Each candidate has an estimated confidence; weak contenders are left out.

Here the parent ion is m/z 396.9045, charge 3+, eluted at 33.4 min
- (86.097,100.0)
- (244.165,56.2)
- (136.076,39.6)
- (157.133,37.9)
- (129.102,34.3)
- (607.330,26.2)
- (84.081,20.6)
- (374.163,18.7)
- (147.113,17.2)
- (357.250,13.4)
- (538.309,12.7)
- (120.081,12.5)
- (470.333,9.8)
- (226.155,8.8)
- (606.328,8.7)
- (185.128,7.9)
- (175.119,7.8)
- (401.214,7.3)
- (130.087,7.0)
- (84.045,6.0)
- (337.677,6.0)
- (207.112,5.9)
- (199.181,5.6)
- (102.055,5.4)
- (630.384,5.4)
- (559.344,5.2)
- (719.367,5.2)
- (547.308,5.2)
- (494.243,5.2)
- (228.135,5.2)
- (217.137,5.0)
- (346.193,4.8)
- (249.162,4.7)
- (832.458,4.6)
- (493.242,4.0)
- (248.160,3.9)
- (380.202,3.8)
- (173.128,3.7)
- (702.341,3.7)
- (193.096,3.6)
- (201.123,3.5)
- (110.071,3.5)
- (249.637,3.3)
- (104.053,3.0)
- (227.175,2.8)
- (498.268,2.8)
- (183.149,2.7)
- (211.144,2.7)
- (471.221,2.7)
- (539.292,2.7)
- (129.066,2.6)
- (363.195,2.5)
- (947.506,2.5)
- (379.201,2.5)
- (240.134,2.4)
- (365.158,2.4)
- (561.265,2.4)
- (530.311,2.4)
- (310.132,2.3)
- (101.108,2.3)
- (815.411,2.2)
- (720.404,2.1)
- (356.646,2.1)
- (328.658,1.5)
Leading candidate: IKEQGYILPK
ID confidence: 99%
Molecular formula: C56H93N13O15 | Calculated monoisotopic mass: 1187.6914 Da | Mass error: +0.2 ppm | Intensity explained: 59% | Backbone bonds with an ion: 5 of 9 | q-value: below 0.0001 | Source protein: Methionine--tRNA ligase, cytoplasmic (100118578, A0A7M7LKN2) | Position in protein: 372-381 | Species: Nasonia vitripennis | Measured neutral mass: 1187.692 Da
Assigned peaks: 86.097 (imm L/I); 244.165 (y2); 136.076 (imm Y); 129.102 (y1-H2O); 84.081 (imm K-NH3); 147.113 (y1); 357.250 (y3); 538.309 (y9(2+)); 470.333 (y4); 226.155 (y2-H2O); 130.087 (y1-NH3); 84.045 (imm E-H2O); 199.181 (internal-IL-CO); 102.055 (imm E); 719.367 (b6); 832.458 (b7); 702.341 (b6-NH3); 227.175 (internal-IL); 183.149 (internal-LP-CO); 211.144 (internal-LP); 101.108 (imm K)

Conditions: Species of origin: Nasonia vitripennis. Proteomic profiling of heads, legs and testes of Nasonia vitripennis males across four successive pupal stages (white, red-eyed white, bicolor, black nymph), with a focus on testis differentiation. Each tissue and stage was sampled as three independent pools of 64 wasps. Tissues crushed in liquid nitrogen, lysed in PBS with 0.1% SDS and protease inhibitors; 15 µg short-run SDS-PAGE, single band in-gel reduced, alkylated, trypsin-digested; label-free nanoLC-MS/MS on Q Exactive HF. Protease used: trypsin. Which instrument? Q Exactive HF.